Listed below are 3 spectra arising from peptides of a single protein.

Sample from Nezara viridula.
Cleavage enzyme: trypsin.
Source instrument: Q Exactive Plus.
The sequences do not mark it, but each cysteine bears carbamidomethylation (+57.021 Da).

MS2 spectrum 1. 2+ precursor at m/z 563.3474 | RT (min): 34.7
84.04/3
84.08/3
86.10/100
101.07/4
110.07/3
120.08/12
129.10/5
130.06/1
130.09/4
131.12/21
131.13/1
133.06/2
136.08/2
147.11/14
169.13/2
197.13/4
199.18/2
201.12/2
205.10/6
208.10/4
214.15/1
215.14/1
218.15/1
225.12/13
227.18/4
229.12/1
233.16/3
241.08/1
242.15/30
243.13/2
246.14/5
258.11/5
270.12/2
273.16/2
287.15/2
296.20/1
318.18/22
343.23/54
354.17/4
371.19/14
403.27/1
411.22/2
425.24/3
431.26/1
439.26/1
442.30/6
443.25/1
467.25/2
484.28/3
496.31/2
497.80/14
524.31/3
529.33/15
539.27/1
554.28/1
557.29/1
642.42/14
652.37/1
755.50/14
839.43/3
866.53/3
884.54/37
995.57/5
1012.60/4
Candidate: IQELLSVPVK
Posterior probability: 0.99
Identified fragments:
mz,ion
86.10,immonium L/I
343.23,y3
884.54,y8
242.15,b2
529.33,y5
371.19,b3
497.80,y9-18^2
642.42,y6
147.11,y1
755.50,y7
225.12,b2-17
442.30,y4
995.57,y9-17
258.11,internal-QE
129.10,y1-18
197.13,internal-VP
354.17,b3-17
227.18,internal-LL
130.09,y1-17
101.07,immonium Q
1012.60,y9
484.28,b4
84.04,immonium E-18
84.08,immonium K-17
866.53,y8-18
243.13,internal-EL
169.13,internal-VP-28
199.18,internal-LL-28
467.25,b4-17
201.12,internal-LS
443.25,internal-ELLS
215.14,internal-EL-28
214.15,a2
296.20,internal-VPV

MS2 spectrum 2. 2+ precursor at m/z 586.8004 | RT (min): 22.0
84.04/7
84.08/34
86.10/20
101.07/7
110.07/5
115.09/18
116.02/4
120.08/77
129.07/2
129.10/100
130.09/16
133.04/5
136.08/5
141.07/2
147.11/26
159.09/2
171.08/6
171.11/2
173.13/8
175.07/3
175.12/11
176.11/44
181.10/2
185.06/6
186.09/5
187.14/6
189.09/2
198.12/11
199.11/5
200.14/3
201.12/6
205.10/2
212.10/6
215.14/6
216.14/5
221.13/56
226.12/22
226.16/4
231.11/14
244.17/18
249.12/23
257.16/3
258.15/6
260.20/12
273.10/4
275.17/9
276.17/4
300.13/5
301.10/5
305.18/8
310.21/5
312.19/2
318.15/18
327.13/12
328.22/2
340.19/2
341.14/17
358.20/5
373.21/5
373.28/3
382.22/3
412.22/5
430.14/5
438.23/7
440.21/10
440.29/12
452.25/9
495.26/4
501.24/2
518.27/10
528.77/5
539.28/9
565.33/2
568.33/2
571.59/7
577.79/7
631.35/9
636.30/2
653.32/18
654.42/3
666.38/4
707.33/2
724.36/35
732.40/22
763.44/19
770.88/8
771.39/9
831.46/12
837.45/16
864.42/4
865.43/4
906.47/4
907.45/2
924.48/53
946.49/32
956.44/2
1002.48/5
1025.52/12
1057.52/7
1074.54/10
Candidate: FTSLANTYQK
Posterior probability: 0.99
Identified fragments:
mz,ion
129.10,y1-18
120.08,immonium F
221.13,a2
924.48,y8
724.36,y6
84.08,immonium K-17
147.11,y1
249.12,b2
86.10,immonium L/I
318.15,b3-18
653.32,y5
837.45,y7
130.09,y1-17
231.11,b2-18
1025.52,y9
275.17,y2
539.28,y4
84.04,immonium Q-17
577.79,parent-18^2
438.23,y3
101.07,immonium Q
258.15,y2-17
136.08,immonium Y
373.21,internal-TSLA
906.47,y8-18
257.16,y2-18
707.33,y6-17
636.30,y5-17
907.45,y8-17

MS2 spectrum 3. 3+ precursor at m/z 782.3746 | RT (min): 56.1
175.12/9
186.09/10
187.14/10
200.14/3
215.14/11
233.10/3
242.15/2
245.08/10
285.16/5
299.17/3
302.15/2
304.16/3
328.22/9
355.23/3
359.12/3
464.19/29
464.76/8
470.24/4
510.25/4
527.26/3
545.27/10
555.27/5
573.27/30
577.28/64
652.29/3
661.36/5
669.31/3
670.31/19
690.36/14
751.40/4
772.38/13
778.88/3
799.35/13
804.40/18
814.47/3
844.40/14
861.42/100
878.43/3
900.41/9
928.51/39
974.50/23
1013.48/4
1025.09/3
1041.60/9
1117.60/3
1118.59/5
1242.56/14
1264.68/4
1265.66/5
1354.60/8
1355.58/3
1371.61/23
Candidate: VGDGPFPTELNDEIGNILCER
Posterior probability: 0.99
Identified fragments:
mz,ion
861.42,y7
577.28,y4
573.27,b6
464.19,y3
974.50,y8
1371.61,b13
670.31,internal-PTELND
804.40,y6
690.36,y5
844.40,y7-17
1242.56,b12
245.08,internal-DE
545.27,a6
900.41,b9
175.12,y1
285.16,internal-IGN
1013.48,b10
359.12,internal-NDE
778.88,y13-18^2
878.43,y15-17^2
304.16,y2
302.15,internal-GPF

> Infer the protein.
Adenylosuccinate synthetase (NEZAVI_LOCUS3802, A0A9P0EAX0).

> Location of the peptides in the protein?
FTSLANTYQK (173-182), VGDGPFPTELNDEIGNILCER (281-301), IQELLSVPVK (409-418).

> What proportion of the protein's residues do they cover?
Of 433 residues, they cover 41 (9%).